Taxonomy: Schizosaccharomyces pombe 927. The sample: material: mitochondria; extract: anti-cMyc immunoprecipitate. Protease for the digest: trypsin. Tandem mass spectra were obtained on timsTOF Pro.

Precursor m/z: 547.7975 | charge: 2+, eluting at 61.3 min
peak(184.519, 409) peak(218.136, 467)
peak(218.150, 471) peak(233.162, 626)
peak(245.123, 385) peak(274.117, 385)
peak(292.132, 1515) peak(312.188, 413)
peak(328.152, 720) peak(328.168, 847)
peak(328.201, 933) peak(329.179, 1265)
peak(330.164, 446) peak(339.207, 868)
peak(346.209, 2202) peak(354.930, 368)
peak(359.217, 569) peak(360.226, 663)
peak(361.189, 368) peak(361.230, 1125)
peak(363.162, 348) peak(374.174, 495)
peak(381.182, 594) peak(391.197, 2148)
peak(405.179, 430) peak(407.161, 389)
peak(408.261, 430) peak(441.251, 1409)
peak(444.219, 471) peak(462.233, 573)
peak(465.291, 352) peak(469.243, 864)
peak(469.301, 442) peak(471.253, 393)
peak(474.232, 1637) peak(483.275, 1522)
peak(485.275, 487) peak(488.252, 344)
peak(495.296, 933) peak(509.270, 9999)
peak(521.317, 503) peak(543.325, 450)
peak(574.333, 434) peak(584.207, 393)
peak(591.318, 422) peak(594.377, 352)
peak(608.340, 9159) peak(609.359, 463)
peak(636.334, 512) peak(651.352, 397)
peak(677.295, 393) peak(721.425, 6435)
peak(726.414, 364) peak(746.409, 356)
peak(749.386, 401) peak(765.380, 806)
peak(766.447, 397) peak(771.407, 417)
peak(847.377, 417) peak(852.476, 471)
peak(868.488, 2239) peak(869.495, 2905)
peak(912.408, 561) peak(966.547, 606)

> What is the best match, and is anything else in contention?
  EPFLVYQAK (confidence 99%)

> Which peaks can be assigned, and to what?
- 218.15: y2
- 328.20: y3-H2O
- 329.18: y3-NH3
- 346.21: y3
- 360.23: int. FLV
- 374.17: b3
- 391.20: int. VYQ
- 462.23: int. VYQA
- 469.24: b4-H2O
- 483.28: y8^2+
- 509.27: y4
- 591.32: y5-NH3
- 608.34: y5
- 721.43: y6
- 749.39: b6
- 868.49: y7

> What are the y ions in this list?
y2, y3, y4, y5, y6, y7 and y8.

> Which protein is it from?
Uncharacterized membrane protein P22H7.04 (pi027, Q9C0W3), residues 86 to 94.

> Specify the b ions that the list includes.
b3 and b6.

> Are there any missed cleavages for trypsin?
No missed cleavages.